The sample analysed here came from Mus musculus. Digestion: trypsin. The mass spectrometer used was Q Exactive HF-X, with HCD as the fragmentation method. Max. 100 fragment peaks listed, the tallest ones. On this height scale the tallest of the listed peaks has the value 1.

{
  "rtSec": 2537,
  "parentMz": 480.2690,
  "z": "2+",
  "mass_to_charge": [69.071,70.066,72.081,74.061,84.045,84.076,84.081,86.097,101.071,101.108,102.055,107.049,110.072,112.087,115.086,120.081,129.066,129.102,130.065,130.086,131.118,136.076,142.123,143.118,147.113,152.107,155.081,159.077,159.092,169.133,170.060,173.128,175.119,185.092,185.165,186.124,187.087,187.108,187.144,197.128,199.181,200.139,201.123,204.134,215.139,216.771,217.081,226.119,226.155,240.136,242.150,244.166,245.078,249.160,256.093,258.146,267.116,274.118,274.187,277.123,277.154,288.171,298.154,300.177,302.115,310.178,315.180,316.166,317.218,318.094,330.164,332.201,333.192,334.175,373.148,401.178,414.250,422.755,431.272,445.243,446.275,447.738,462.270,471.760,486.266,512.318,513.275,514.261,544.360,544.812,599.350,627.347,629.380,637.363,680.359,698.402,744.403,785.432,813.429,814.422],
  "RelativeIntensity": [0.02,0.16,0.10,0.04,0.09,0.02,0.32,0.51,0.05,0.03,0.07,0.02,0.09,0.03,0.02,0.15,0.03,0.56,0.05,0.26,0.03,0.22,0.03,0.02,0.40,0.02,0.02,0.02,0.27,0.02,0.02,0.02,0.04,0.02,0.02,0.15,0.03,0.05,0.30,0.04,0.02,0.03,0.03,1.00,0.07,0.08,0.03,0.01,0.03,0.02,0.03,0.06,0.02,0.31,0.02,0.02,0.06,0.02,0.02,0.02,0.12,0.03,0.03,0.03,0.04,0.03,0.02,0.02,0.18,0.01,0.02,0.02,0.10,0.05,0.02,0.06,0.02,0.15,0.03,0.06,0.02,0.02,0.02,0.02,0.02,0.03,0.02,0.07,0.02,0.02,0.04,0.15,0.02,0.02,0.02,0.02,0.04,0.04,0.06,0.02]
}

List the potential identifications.
* DERILWK, probability 0.98

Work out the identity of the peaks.
y1 +K 147.113
y2 +W 333.192
y3 +L 446.275
y6++ +ERI 422.755
b2 +DE 245.078
b3 +R 401.178
b4 +I 514.261
b5 +L 627.347
b6 +W 813.429
y1-H2O 129.102
y1-NH3 130.086
y2-H2O 315.180
y2-NH3 316.166
a2 217.081
a4 486.266
a5 599.350
a6 785.432
parent-NH3++ 471.760
internal ERIL 512.318
imm(E-H2O) 84.045
imm(K-NH3) 84.081
imm(L/I) 86.097
imm(K) 101.108
imm(E) 102.055
imm(R-NH3) 112.087
imm(W) 159.092

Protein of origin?
Translocon-associated protein subunit gamma (Ssr3, Q9DCF9), residues 118 to 124.